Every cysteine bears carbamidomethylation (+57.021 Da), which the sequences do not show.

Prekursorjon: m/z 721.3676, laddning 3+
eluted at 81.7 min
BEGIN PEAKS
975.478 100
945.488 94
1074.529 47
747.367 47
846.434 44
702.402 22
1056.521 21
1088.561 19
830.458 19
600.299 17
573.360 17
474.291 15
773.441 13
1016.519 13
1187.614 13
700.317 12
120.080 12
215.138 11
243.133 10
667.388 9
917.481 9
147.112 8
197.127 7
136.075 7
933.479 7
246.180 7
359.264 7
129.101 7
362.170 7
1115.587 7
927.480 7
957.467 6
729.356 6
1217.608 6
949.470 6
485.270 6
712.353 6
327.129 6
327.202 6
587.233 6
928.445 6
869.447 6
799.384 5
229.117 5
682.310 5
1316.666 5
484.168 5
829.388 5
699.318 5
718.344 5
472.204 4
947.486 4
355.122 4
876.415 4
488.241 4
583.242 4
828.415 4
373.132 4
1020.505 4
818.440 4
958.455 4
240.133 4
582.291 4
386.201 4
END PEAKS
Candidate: KEQVDFVELEN[Deamidated]GAEVDLVK (prob. 99%)
Mods: deamidation on N11 | Chemical formula: C95H152N22O35 | Calculated monoisotopic mass: 2161.0790 Da | Precursor error: +0.9 ppm | Share of listed intensity explained: 80% | Backbone bonds with an ion: 16 of 18 | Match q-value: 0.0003 | Measured neutral mass: 2161.081 Da
Ion assignments: 120.080 [F immonium], 129.101 [y1-H2O], 147.112 [y1], 215.138 [internal EL-CO], 229.117 [internal VE], 240.133 [b2-H2O], 243.133 [internal EL], 246.180 [y2], 359.264 [y3], 362.170 [internal VDF], 373.132 [internal EN[Deamidated]GA], 386.201 [b3], 472.204 [internal EQVD], 474.291 [y4], 485.270 [b4], 488.241 [b8++], 573.360 [y5], 582.291 [b5-H2O], 600.299 [b5], 702.402 [y6], 729.356 [b6-H2O], 747.367 [b6], 773.441 [y7], 818.440 [a7], 830.458 [y8], 846.434 [b7], 927.480 [y9-H2O], 945.488 [y9], 947.486 [a8], 957.467 [b8-H2O], 958.455 [b8-NH3], 975.478 [b8], 1056.521 [y10-H2O], 1074.529 [y10], 1088.561 [b9], 1187.614 [y11], 1217.608 [b10], 1316.666 [y12]

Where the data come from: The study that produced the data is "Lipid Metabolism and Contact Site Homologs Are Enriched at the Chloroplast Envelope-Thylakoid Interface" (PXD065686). The sample analysed here came from Lathyrus oleraceus. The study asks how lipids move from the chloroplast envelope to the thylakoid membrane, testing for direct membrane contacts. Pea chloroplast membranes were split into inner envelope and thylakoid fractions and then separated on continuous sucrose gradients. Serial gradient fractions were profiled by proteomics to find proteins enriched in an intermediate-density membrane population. Sample details: material: chloroplast membrane fraction; extract: sucrose gradient membrane fraction, in-gel tryptic digest. Peptides were produced with trypsin as the protease. Instrument: Orbitrap Eclipse.